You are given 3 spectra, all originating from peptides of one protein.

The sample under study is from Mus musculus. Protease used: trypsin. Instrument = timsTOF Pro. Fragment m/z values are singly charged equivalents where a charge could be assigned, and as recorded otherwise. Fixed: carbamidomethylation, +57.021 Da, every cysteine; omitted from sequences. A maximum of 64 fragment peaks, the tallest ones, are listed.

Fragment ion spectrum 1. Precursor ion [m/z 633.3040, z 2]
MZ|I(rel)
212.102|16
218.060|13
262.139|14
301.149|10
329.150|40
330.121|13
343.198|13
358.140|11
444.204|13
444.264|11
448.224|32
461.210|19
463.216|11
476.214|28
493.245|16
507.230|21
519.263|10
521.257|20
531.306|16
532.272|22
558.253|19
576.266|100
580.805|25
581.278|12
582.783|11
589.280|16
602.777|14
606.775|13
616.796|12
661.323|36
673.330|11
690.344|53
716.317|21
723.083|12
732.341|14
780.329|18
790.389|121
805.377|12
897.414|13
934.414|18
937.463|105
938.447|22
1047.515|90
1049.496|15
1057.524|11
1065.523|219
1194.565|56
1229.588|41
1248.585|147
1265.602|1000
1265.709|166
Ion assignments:
262.139	y2 +DK
576.266	y5 +DQA
790.389	y6 +K[hydroxyisobutyryl]
937.463	y7 +F
1065.523	y8 +Q
1194.565	y9 +E
329.150	b3 +AEQ
476.214	b4 +F
690.344	b5 +K[hydroxyisobutyryl]
805.377	b6 +D
444.204	y4-NH3
558.253	y5-H2O
1047.515	y8-H2O
589.280	y9-NH3²⁺
673.330	b5-NH3
301.149	a3
1265.602	parent
Suggested sequence: AEQFK[hydroxyisobutyryl]DQADK
Reliability: good, 90%

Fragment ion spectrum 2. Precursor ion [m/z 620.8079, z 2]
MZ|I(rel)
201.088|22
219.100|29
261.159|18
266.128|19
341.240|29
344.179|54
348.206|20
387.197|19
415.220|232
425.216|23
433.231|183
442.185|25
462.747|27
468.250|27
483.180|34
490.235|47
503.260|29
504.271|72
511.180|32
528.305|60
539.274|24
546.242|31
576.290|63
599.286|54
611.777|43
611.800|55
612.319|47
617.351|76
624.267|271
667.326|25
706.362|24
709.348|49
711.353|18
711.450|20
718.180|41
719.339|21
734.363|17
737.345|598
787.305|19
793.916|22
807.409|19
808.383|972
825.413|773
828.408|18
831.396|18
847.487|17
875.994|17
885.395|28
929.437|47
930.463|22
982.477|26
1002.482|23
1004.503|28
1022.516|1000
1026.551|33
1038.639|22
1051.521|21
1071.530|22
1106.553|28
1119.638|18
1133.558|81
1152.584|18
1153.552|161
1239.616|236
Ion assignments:
219.100	y2 +EA
433.231	y3 +K[hydroxyisobutyryl]
504.271	y4 +A
617.351	y5 +L
511.180	b4
624.267	b5 +L
737.345	b6 +L
808.383	b7 +A
1022.516	b8 +K[hydroxyisobutyryl]
576.290	b9²⁺ +E
201.088	y2-H2O
415.220	y3-H2O
719.339	b6-H2O
1004.503	b8-H2O
1133.558	b9-H2O
611.800	parent-H2O²⁺
528.305	internal LAK[hydroxyisobutyryl]E
Suggested sequence: HEDELLAK[hydroxyisobutyryl]EA
Reliability: good, 90%

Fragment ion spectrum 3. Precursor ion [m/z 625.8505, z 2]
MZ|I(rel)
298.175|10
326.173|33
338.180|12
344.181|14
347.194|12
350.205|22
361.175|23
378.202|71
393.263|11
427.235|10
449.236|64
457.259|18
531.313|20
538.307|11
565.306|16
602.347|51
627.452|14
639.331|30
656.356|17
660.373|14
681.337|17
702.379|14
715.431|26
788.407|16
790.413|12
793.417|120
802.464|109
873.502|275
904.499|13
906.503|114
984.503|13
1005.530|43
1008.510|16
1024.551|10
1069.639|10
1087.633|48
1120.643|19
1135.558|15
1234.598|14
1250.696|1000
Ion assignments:
347.194	y3 +EAK
531.313	y5 +AL
602.347	y6 +A
715.431	y7 +I
802.464	y8 +S
873.502	y9 +A
1087.633	y10 +K[hydroxyisobutyryl]
378.202	b2 +YK[hydroxyisobutyryl]
449.236	b3 +A
904.499	b8
1069.639	y10-H2O
361.175	b2-NH3
702.379	b6-H2O
350.205	a2
1250.696	parent
Suggested sequence: YK[hydroxyisobutyryl]ASIAALEAK
Reliability: good, 90%

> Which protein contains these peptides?
Myosin-9 (Myh9, Q8VDD5).